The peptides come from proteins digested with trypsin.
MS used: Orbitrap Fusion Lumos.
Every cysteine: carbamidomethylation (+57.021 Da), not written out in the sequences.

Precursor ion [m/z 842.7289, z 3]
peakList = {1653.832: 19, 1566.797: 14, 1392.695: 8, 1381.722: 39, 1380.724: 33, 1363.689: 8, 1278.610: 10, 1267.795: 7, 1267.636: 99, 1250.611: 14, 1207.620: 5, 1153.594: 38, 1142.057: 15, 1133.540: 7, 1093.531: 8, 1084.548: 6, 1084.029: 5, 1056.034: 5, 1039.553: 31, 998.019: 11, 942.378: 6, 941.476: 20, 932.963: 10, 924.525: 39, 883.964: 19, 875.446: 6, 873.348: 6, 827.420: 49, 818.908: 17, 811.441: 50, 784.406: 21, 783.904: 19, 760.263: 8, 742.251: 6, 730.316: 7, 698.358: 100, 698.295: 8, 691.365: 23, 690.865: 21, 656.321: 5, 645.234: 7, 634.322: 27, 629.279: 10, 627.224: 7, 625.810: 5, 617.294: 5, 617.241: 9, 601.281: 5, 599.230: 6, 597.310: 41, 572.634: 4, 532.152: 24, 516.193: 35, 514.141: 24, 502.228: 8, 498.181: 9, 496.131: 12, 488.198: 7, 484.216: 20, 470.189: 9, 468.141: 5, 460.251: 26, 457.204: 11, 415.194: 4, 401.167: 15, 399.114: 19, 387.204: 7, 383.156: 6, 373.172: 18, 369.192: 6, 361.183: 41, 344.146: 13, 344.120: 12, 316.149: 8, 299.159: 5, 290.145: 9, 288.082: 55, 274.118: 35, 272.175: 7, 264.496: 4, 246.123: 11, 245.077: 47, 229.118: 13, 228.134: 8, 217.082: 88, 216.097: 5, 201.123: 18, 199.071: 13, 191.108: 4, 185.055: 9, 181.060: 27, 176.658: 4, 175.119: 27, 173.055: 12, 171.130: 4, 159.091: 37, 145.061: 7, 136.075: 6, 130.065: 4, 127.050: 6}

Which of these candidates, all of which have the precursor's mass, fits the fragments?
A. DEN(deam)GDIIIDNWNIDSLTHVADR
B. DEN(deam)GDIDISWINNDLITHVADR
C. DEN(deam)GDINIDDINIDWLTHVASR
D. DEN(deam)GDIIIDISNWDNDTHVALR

B (DEN(deam)GDIDISWINNDLITHVADR). Matched b and y fragment ions: 14 for A, 27 for B, 8 for C and 8 for D.

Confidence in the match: 0.90
Ions assigned:
ion	m/z
y1	175.119
y2	290.145
y3	361.183
y4	460.251
y5	597.310
y5 2+	299.159
y6	698.358
y7	811.441
y8	924.525
y9	1039.553
y10	1153.594
y11	1267.636
y11 2+	634.322
y12	1380.724
y12 2+	690.865
y13	1566.797
y13 2+	783.904
y14	1653.832
y14 2+	827.420
y15 2+	883.964
y16 2+	941.476
y17 2+	998.019
b2	245.077
b5	532.152
b6	645.234
b7	760.263
b8	873.348
y11-NH3	1250.611
y11-NH3 2+	625.810
y12-NH3	1363.689
y14-NH3 2+	818.908
y15-NH3 2+	875.446
y16-NH3 2+	932.963
b4-H2O	399.114
b5-H2O	514.141
b6-H2O	627.224
b7-H2O	742.251
a2	217.082
a6	617.241
N(deam)G-CO internal	145.061
N(deam)G internal	173.055
IS internal	201.123
IN internal	228.134
DI internal	229.118
SW-CO internal	246.123
SW internal	274.118
N(deam)GD internal	288.082
DIS internal	316.149
NND internal	344.120
DID internal	344.146
ISW-H2O internal	369.192
ISW internal	387.204
N(deam)GDI internal	401.167
INND internal	457.204
DISW internal	502.228
Imm-W	159.091
y12 2+ isotope	691.365
y13 2+ isotope	784.406
y12 isotope	1381.722